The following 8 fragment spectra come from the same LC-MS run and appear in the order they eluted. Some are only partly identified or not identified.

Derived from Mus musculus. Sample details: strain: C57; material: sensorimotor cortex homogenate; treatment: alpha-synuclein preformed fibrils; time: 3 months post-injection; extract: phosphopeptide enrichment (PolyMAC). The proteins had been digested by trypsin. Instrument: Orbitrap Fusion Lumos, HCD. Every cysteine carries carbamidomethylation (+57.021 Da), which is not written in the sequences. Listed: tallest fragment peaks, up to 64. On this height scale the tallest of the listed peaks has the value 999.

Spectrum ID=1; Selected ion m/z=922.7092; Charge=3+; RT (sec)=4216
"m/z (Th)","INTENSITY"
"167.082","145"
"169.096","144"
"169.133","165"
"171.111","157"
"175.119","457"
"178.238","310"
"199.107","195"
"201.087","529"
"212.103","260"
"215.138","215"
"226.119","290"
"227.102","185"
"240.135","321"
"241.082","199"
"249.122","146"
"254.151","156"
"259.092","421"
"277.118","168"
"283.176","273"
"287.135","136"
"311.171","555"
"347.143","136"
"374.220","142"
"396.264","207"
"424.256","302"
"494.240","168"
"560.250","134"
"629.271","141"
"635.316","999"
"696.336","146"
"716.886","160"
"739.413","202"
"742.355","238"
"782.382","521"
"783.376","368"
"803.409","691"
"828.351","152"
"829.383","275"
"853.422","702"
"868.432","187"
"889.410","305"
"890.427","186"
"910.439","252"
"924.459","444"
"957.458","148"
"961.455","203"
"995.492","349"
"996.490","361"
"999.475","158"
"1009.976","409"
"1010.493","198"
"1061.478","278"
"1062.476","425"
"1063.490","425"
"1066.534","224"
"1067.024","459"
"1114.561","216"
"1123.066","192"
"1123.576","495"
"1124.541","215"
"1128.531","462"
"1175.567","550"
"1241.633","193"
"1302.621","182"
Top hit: AQNS(+79.97)TDSAAEEEEEAEAAAFPEAYR
Reliability: 45%
Next best: AQNSTDS(+79.97)AAEEEEEAEAAAFPEAYR, 25%; AQNST(+79.97)DSAAEEEEEAEAAAFPEAYR, 20%
Positional isomers that this scan does not fully resolve.
Identified fragments, assuming the first: 175.119 y1 | 635.316 y5 | 782.382 y6 | 828.351 b9-H3PO4 | 853.422 y7 | 924.459 y8 | 995.492 y9 | 996.490 y9 13C | 1124.541 y10

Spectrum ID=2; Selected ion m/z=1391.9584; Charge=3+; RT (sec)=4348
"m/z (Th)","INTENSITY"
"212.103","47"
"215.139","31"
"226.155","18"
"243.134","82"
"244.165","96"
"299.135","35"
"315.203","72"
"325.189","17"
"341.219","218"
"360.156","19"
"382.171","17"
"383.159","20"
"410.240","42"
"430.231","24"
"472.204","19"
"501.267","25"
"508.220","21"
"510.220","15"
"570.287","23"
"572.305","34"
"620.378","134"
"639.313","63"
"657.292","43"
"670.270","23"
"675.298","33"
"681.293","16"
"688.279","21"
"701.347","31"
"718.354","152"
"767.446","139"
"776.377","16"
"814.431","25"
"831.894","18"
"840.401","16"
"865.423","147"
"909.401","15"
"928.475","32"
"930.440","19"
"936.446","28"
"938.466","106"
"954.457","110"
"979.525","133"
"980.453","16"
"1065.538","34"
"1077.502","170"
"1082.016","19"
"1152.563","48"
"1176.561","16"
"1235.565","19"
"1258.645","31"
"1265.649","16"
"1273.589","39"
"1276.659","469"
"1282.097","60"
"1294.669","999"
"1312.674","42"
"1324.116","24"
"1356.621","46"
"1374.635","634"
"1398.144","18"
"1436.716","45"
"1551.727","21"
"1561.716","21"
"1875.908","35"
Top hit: IELPNSTSTEVEMT(+79.97)PSSEASEPVQNGNLSHNIEAADAPK
Reliability: 25%
Next best: IELPNSTSTEVEMTPSSEAS(+79.97)EPVQNGNLSHNIEAADAPK, 15%; IELPNSTSTEVEMTPS(+79.97)SEASEPVQNGNLSHNIEAADAPK, 10%; IELPNSTSTEVEMTPSS(+79.97)EASEPVQNGNLSHNIEAADAPK, 10%
Positional isomers that this scan does not fully resolve.
Identified fragments, assuming the first: 215.139 a2 | 226.155 y2-H2O | 243.134 b2 | 244.165 y2 | 315.203 y3 | 430.231 y4 | 501.267 y5 | 572.305 y6 | 701.347 y7 | 814.431 y8 | 928.475 y9 | 1065.538 y10 | 1152.563 y11 | 1265.649 y12 | 1436.716 y14

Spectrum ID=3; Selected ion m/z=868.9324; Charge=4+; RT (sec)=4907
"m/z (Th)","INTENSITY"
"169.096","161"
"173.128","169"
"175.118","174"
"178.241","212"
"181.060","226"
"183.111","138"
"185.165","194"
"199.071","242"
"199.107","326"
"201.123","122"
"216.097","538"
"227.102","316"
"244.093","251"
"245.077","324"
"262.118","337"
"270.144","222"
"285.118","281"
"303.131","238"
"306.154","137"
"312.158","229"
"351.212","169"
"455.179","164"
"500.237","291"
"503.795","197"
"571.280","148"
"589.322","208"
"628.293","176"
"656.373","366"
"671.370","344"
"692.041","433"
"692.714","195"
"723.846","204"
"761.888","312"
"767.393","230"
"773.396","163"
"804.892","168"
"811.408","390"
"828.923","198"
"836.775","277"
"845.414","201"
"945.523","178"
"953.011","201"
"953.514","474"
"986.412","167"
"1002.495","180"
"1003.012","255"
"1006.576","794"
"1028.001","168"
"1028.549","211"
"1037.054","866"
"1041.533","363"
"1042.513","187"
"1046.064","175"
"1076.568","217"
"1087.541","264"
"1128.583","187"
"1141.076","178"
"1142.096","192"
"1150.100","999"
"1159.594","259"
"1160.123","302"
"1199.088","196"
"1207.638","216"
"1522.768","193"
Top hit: SQSLTNAFNLPEPAPPRPSLS(+79.97)QDEVKAETIR
Reliability: 55%
Next best: SQSLTNAFNLPEPAPPRPS(+79.97)LSQDEVKAETIR, 35%
Positional isomers that this scan does not fully resolve.
Identified fragments, assuming the first: 175.118 y1 | 199.071 b2-NH3 | 216.097 b2 | 285.118 b3-H2O | 303.131 b3 | 351.212 int PPR | 500.237 b5-NH3 | 589.322 y5 | 767.393 y20(3+) | 945.523 y8 | 953.011 y17-H3PO4(2+) | 1003.012 b19(2+) | 1037.054 y19-H3PO4(2+) | 1150.100 y21-H3PO4(2+) | 1199.088 y21(2+)

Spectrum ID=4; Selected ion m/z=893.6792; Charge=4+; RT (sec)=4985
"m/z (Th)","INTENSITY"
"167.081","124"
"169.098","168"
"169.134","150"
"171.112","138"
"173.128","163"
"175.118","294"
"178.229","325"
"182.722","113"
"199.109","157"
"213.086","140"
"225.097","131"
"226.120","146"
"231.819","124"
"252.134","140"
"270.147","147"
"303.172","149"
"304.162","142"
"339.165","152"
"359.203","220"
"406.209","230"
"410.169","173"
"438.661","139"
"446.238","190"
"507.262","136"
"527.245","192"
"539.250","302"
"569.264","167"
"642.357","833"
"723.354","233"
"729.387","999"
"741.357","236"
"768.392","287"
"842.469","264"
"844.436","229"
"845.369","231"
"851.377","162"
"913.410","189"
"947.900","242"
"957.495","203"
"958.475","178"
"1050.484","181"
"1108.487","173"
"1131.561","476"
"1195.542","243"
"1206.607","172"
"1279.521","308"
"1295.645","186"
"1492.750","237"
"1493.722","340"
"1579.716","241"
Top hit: SS(+79.97)PGLYTAPVQDSLQPTAVSPTYSSDISPVSPSR
Reliability: 45%
Next best: SSPGLY(+79.97)TAPVQDSLQPTAVSPTYSSDISPVSPSR, 10%; S(+79.97)SPGLYTAPVQDSLQPTAVSPTYSSDISPVSPSR, 10%; SSPGLYTAPVQDSLQPTAVS(+79.97)PTYSSDISPVSPSR, 5%
Positional isomers that this scan does not fully resolve.
Identified fragments, assuming the first: 175.118 y1 | 359.203 y3 | 446.238 y4 | 527.245 int PVQDS | 642.357 y6 | 729.387 y7 | 842.469 y8 | 957.495 y9 | 1131.561 y11 | 1279.521 b12-NH3

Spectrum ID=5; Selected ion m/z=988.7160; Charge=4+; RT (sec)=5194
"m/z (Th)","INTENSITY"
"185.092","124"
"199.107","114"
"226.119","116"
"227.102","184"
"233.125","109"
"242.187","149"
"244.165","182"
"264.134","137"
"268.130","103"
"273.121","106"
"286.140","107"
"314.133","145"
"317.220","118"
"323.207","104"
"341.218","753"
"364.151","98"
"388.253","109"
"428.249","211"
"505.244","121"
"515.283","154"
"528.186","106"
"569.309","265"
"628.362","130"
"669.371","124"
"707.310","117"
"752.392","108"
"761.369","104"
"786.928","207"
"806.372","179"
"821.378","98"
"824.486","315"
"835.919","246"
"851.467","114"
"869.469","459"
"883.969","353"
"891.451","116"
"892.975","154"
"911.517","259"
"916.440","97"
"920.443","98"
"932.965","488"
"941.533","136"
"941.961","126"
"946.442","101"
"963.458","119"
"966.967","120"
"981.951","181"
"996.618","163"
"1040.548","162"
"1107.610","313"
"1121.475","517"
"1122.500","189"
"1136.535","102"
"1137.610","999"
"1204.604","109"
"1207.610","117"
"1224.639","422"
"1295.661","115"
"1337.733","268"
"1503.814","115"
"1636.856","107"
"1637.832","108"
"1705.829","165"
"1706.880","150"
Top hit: DKVGLDLGAPPSGTTSYSQDPPS(+79.97)PS(+79.97)PEDERLPLALGK
Reliability: 60%
Next best: DKVGLDLGAPPSGTTS(+79.97)YSQDPPSPS(+79.97)PEDERLPLALGK, 5%; DKVGLDLGAPPSGTTSYS(+79.97)QDPPSPS(+79.97)PEDERLPLALGK, 5%
Positional isomers that this scan does not fully resolve.
Identified fragments, assuming the first: 226.119 b2-H2O | 227.102 b2-NH3 | 286.140 int GLD | 317.220 y3 | 388.253 y4 | 669.371 y12(2+) | 835.919 y15-H3PO4(2+) | 851.467 b9-H2O | 869.469 b9 | 932.965 y17-H3PO4(2+) | 981.951 y17(2+) | 996.618 y9 | 1207.610 b13 | 1337.733 y12 | 1503.814 y14-H3PO4

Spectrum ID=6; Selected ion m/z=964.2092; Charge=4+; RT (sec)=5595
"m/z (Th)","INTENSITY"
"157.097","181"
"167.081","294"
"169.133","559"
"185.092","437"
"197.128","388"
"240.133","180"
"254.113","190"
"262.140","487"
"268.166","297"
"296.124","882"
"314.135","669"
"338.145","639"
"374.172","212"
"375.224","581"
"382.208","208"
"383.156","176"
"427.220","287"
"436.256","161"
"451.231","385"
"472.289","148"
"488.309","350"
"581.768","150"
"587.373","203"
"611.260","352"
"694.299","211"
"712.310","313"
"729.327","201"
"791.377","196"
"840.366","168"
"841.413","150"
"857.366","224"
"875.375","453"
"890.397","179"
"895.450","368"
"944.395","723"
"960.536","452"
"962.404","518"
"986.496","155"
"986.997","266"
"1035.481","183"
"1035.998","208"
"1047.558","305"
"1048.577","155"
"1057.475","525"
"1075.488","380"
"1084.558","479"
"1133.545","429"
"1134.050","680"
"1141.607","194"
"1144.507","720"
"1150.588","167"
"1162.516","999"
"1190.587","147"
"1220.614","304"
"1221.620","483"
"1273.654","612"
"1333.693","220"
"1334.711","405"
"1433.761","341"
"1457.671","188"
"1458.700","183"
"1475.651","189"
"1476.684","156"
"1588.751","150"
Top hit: AEHICTYSLSPSELPVASVEKDS(+79.97)PESPFEVIIDK
Reliability: 65%
Next best: AEHICTYSLSPSELPVAS(+79.97)VEKDSPESPFEVIIDK, 35%
Positional isomers that this scan does not fully resolve.
Identified fragments, assuming the first: 157.097 int SP-CO | 167.081 int SP-H2O | 169.133 int PV-CO | 185.092 int SP | 197.128 int PV | 262.140 y2 | 268.166 int PVA | 296.124 int PSE-H2O | 314.135 int PSE | 338.145 b3 | 374.172 int PFE | 375.224 y3 | 427.220 int PSEL | 451.231 b4 | 488.309 y4 | 581.768 b10(2+) | 587.373 y5 | 611.260 b5 | 694.299 b6-H2O | 712.310 b6 | 729.327 b13-H2O(2+) | 857.366 b7-H2O | 875.375 b7 | 944.395 b8-H2O | 960.536 y8 | 962.404 b8 | 986.496 y18-H3PO4(2+) | 986.997 y18-H3PO4(2+) 13C | 1035.481 y18(2+) | 1047.558 y9 | 1057.475 b9-H2O | 1075.488 b9 | 1084.558 y20-H3PO4(2+) | 1133.545 y20(2+) | 1134.050 y20(2+) 13C | 1144.507 b10-H2O | 1162.516 b10 | 1273.654 y11 | 1475.651 b13 | 1588.751 b14

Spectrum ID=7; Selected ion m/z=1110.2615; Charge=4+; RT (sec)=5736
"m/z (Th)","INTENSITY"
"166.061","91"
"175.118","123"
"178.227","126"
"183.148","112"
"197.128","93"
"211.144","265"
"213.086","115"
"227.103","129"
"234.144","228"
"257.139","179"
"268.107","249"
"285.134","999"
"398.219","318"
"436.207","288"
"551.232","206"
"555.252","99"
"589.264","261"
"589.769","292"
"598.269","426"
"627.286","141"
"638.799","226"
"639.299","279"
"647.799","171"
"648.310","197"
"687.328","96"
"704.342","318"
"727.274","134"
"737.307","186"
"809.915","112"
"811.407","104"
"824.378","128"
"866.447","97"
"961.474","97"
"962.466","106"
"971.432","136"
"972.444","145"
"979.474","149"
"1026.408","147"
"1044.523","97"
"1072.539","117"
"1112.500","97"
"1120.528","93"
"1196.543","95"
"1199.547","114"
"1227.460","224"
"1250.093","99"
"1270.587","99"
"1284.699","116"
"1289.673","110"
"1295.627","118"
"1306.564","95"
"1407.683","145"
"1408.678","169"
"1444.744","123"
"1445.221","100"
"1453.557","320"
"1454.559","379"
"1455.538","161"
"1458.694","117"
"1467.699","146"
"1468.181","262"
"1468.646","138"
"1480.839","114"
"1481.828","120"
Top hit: FHLNDLACHSVLPLLLTSSHHNALLT(+79.97)PESDCQWDSDSK
Reliability: 50%
Next best: FHLNDLACHSVLPLLLTS(+79.97)SHHNALLTPESDCQWDSDSK, 15%; FHLNDLACHSVLPLLLTSS(+79.97)HHNALLTPESDCQWDSDSK, 15%; FHLNDLACHSVLPLLLT(+79.97)SSHHNALLTPESDCQWDSDSK, 10%
Positional isomers that this scan does not fully resolve.
Identified fragments, assuming the first: 183.148 int LP-CO | 211.144 int LP | 227.103 int PE | 234.144 y2 | 257.139 a2 | 285.134 b2 | 398.219 b3 | 436.207 y4 | 551.232 y5 | 589.264 b10-H2O(2+) | 589.769 b10-H2O(2+) 13C | 598.269 b10(2+) | 627.286 b5 | 638.799 b11-H2O(2+) | 639.299 b11-NH3(2+) | 647.799 b11(2+) | 704.342 b12(2+) | 727.274 y12(2+) | 737.307 y6 | 811.407 b7 | 971.432 b8 | 972.444 b8 13C | 1227.460 y10 | 1289.673 b23(2+) | 1407.683 b12 | 1408.678 b12 13C | 1453.557 y12 | 1454.559 y12 13C

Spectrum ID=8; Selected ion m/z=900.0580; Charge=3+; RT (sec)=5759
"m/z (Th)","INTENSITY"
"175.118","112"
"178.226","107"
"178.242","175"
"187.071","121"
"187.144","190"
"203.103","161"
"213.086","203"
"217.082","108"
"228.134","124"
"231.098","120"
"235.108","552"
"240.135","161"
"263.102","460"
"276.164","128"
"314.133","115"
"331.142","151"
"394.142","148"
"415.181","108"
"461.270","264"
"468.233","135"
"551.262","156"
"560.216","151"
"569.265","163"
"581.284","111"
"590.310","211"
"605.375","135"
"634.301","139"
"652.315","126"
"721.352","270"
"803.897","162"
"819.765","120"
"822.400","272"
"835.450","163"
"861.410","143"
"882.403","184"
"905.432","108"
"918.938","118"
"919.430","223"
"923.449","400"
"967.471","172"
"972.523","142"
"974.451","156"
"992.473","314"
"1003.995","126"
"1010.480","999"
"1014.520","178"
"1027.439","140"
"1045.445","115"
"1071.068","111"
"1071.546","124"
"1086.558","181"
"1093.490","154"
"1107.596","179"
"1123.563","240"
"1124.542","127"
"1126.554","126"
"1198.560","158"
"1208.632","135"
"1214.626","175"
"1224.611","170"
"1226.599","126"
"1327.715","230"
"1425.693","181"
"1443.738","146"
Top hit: DFMTT(+79.97)PPCITTETISTTMENSLK
Reliability: 75%
Next best: DFMT(+79.97)TPPCITTETISTTMENSLK, 15%; DFMTTPPCIT(+79.97)TETISTTMENSLK, 5%
Positional isomers that this scan does not fully resolve.
Identified fragments, assuming the first: 235.108 a2 | 263.102 b2 | 394.142 b3 | 461.270 y4 | 590.310 y5 | 721.352 y6 | 822.400 y7 | 905.432 y8-H2O | 923.449 y8 | 992.473 y9-H2O | 1010.480 y9 | 1045.445 b9-H3PO4 | 1093.490 y19-H2O(2+) | 1123.563 y10 | 1224.611 y11